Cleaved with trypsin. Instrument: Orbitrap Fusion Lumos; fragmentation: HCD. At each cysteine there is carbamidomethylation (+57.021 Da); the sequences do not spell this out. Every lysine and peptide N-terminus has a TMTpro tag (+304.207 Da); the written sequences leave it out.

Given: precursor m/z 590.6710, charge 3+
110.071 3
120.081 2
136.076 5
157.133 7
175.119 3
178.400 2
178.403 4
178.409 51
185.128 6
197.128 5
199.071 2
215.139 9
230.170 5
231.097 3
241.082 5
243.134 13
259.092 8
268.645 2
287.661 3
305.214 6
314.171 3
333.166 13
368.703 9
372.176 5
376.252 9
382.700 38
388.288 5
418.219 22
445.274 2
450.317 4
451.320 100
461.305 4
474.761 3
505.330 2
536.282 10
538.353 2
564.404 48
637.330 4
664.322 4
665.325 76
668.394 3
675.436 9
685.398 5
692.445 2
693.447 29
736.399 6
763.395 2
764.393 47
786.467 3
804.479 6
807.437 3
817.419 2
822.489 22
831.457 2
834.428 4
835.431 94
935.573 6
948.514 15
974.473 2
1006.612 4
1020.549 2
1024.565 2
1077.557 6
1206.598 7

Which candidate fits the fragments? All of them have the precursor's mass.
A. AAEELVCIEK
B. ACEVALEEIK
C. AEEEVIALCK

Final answer: B, ACEVALEEIK.

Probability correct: 99%
Ion assignments:
157.133 int. AL-CO
185.128 int. AL
215.139 int. LE-CO
231.097 int. EE-CO
241.082 int. EE-H2O
243.134 int. LE
259.092 int. EE
305.214 tag ion
314.171 int. ALE
372.176 int. LEE
376.252 b1
451.320 y1
536.282 b2
564.404 y2
637.330 a3
665.325 b3
675.436 y3-H2O
693.447 y3
736.399 a4
764.393 b4
804.479 y4-H2O
807.437 a5
817.419 b5-H2O
822.489 y4
835.431 b5
935.573 y5
948.514 b6
1006.612 y6
1077.557 b7
1206.598 b8